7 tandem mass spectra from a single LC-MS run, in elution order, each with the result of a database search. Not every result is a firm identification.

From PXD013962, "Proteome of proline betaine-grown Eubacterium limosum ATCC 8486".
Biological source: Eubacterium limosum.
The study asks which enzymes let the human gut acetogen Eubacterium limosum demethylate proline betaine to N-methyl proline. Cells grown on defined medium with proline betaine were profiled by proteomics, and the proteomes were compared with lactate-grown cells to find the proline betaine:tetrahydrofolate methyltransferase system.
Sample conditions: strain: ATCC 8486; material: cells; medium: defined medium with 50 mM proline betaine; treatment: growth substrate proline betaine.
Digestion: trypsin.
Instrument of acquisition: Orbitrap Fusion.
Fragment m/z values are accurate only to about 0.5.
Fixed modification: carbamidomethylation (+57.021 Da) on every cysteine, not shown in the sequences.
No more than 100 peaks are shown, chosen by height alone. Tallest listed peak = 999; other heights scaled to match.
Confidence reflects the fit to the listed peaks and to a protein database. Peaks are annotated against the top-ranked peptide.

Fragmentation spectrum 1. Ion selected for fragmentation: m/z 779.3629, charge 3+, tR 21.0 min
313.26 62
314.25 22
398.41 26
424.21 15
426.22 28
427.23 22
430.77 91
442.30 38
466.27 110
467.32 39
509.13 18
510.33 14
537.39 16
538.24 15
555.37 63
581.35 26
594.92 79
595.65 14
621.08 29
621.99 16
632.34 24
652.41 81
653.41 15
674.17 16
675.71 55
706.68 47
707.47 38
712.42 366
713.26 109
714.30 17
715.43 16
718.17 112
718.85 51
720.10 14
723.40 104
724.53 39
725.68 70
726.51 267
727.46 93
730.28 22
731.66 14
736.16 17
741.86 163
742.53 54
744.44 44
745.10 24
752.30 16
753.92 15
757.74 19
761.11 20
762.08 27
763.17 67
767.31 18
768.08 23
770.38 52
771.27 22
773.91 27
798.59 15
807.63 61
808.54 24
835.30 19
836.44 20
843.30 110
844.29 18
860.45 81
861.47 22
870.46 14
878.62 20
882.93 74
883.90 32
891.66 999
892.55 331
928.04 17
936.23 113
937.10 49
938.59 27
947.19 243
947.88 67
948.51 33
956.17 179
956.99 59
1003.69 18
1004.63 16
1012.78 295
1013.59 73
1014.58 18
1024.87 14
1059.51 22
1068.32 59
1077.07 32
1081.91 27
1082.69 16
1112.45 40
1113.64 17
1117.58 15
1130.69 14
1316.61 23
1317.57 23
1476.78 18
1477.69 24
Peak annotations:
313.26: b3
426.22: b4
430.77: y8++
466.27: y4
467.32: y4 iso1
555.37: b5
581.35: y5
652.41: b6 or y6
712.42: y19-H2O+++ or y19-NH3+++
718.17: y19+++
723.40: y7
724.53: y7 iso1
741.86: y20+++
807.63: b14++
843.30: y15++ or b15++
860.45: y8
861.47: y8 iso1
878.62: b16++
891.66: y16++
936.23: b17++
947.19: y17-H2O++
956.17: y17++ or b18-NH3++
1012.78: y18++
Proposed sequence: IAQIEPCHEQNGVHAADGYAR
ID confidence: very strong, 99%

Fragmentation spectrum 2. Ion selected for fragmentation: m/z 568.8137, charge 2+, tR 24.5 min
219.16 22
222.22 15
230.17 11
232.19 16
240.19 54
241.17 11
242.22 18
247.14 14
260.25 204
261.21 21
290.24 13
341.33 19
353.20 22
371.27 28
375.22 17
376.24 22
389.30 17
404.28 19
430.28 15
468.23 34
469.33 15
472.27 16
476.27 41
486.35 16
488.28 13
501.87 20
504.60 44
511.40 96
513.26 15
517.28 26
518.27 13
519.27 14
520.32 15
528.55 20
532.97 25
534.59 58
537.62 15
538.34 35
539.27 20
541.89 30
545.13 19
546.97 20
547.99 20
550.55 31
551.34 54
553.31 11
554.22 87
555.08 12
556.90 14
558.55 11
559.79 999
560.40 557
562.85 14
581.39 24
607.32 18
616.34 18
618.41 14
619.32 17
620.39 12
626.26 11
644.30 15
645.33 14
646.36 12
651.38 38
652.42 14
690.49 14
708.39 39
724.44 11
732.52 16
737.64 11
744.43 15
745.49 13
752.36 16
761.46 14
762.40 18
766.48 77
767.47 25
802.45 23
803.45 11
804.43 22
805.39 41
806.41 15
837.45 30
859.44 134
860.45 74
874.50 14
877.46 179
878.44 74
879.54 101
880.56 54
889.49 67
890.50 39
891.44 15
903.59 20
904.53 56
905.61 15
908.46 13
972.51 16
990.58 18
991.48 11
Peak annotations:
240.19: b2-H2O
260.25: y2
353.20: b3-H2O
371.27: b3
468.23: b4-H2O
538.34: y4
559.79: precursor-H2O++
581.39: b5-H2O
651.38: y5
652.42: y5 iso1
766.48: y6
767.47: y6 iso1
859.44: b7-H2O
877.46: b7
878.44: b7 iso1
879.54: y7
880.56: y7 iso1
Proposed sequence: EKIDIYDIK
ID confidence: very strong, 99%

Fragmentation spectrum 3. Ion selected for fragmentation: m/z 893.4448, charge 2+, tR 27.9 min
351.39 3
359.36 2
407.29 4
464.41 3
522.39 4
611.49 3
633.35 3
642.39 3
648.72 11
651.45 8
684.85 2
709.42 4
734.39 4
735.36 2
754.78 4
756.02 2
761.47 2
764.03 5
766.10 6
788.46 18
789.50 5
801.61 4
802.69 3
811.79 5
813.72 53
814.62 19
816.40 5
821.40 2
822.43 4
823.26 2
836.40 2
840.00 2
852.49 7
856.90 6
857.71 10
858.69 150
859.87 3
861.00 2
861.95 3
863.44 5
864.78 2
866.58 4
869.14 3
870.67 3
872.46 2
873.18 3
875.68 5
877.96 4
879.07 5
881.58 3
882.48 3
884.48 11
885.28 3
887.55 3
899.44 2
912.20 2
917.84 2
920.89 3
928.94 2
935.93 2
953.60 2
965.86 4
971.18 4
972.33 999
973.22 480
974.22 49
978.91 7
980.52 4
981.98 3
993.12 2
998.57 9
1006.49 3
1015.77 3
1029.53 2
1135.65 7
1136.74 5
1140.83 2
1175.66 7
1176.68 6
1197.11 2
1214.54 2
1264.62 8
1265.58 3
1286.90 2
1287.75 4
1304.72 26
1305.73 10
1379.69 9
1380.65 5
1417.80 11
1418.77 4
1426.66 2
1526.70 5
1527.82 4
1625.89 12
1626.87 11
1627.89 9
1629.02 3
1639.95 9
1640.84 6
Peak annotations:
1304.72: y10
1305.73: y10 iso1
Proposed sequence: GPTLIECQVHEDFIK
ID confidence: weak, 60%

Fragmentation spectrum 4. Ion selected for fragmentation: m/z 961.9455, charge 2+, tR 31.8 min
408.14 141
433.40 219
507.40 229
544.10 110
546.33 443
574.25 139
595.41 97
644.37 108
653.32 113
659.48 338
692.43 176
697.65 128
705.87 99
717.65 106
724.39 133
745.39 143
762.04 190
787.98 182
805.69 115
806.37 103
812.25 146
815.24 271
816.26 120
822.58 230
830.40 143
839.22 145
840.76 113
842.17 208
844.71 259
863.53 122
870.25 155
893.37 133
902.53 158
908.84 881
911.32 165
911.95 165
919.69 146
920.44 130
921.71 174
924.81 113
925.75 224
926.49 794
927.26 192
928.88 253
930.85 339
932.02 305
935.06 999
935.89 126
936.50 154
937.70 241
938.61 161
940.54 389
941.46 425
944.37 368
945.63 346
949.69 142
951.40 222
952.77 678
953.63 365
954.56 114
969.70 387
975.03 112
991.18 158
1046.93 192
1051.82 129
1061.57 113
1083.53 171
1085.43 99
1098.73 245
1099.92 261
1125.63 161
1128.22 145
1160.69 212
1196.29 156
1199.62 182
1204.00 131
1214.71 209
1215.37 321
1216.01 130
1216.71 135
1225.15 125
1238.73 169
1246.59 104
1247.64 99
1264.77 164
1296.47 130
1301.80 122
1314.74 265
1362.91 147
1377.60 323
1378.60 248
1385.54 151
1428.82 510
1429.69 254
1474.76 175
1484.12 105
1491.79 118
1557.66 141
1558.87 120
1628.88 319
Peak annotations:
433.40: y4
546.33: y5
659.48: y6
724.39: b6
822.58: y7
936.50: b8-H2O
952.77: precursor-H2O++
969.70: y8
1083.53: b9-H2O
1098.73: y9
1199.62: y10
1246.59: b10-H2O
1247.64: b10-H2O iso1
1314.74: y11
1377.60: b11
1378.60: b11 iso1
1428.82: y12
1429.69: y12 iso1
1628.88: y14
Proposed sequence: YMAENDTEFYIINATK
ID confidence: very strong, 99%

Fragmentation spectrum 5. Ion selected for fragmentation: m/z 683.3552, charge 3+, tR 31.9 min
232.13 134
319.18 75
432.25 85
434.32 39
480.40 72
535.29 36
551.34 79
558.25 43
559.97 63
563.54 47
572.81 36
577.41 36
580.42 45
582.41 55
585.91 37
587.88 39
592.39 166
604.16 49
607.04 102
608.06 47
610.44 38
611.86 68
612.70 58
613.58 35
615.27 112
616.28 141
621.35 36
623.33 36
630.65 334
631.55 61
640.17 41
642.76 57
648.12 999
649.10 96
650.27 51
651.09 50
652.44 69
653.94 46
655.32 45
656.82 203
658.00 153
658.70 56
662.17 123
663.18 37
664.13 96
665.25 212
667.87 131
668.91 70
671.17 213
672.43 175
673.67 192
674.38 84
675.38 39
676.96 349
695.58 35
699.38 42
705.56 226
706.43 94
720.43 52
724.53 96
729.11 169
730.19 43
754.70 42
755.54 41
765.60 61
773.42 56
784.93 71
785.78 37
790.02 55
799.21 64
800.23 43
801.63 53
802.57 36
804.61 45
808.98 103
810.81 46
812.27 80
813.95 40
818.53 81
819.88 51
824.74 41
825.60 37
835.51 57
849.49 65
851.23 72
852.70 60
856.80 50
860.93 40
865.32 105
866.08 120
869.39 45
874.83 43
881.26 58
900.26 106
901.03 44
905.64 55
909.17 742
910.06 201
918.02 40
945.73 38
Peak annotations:
232.13: y2
319.18: y3
432.25: y4
592.39: y5
607.04: b12-H2O++
616.28: b12++
672.43: b13++
705.56: y6
706.43: y6 iso1
729.11: b14++
808.98: b15++
818.53: y7
900.26: b17-H2O++
909.17: b17++
Proposed sequence: KLAPSMSADESIIICLSGR
ID confidence: very strong, 98%

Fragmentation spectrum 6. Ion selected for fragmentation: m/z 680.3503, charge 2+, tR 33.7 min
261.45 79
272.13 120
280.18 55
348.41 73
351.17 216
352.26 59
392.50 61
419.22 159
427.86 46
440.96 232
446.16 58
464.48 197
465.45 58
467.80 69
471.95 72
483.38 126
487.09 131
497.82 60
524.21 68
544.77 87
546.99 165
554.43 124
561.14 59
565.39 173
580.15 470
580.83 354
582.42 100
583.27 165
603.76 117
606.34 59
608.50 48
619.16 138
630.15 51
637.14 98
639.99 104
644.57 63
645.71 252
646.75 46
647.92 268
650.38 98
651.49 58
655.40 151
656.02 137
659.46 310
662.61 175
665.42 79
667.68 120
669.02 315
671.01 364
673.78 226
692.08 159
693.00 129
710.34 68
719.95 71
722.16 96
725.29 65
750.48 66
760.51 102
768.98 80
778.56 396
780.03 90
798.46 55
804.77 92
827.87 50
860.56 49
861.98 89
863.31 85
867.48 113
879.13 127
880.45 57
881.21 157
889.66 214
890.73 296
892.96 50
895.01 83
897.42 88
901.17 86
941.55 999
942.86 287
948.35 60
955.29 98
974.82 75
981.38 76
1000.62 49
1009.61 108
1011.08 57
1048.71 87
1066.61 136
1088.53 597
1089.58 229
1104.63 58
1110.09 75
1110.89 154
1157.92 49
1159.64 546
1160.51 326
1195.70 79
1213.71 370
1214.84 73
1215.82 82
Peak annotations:
272.13: b3
351.17: y3
352.26: y3 iso1
419.22: b4
464.48: y4
465.45: y4 iso1
554.43: a5
580.15: y10++
582.42: b5
637.14: y11++
650.38: y6
671.01: precursor-H2O++
710.34: b6
760.51: y7-H2O
778.56: y7
941.55: y8
1009.61: b9
1048.71: b10-H2O
1066.61: b10
1088.53: y9
1089.58: y9 iso1
1159.64: y10
1160.51: y10 iso1
1195.70: b11-H2O
1213.71: b11
1214.84: b11 iso1
Proposed sequence: SLAFYQDALGFK
ID confidence: very strong, 99%

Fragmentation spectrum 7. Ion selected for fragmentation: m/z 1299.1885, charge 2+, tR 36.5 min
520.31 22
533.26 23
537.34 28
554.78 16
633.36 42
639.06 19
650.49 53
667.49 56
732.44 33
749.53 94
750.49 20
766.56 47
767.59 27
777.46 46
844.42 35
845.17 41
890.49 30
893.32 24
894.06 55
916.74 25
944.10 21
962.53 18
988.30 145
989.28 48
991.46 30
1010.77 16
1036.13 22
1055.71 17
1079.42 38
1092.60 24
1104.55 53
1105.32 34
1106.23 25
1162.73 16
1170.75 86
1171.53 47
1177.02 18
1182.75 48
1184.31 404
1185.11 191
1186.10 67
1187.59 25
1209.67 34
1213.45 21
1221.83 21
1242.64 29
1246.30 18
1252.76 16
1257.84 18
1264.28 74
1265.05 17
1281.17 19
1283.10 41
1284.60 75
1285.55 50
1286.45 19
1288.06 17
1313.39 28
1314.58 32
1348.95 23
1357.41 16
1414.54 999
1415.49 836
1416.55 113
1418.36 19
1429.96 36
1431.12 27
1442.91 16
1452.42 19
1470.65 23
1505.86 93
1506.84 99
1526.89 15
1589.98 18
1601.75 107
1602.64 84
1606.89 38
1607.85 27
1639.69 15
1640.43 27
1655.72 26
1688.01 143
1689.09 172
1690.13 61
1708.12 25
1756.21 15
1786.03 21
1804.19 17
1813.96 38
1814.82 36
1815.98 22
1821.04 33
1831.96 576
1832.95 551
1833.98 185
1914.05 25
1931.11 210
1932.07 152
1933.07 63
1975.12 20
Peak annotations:
533.26: y5
537.34: b5-NH3
650.49: b6-NH3
667.49: b6
749.53: b7-NH3
750.49: b7-NH3 iso1
766.56: b7
767.59: b7 iso1
777.46: y7
890.49: y8
916.74: y17++
1092.60: y10
1187.59: y11-H2O
1505.86: b14
1506.84: b14 iso1
1708.12: b16
1813.96: y17-H2O
1814.82: y17-H2O iso1
1821.04: b17
1831.96: y17
1832.95: y17 iso1
1914.05: y18-NH3
1931.11: y18
Proposed sequence: NNLVLIVPQGNTEITTIEDLGTDK
ID confidence: very strong, 99%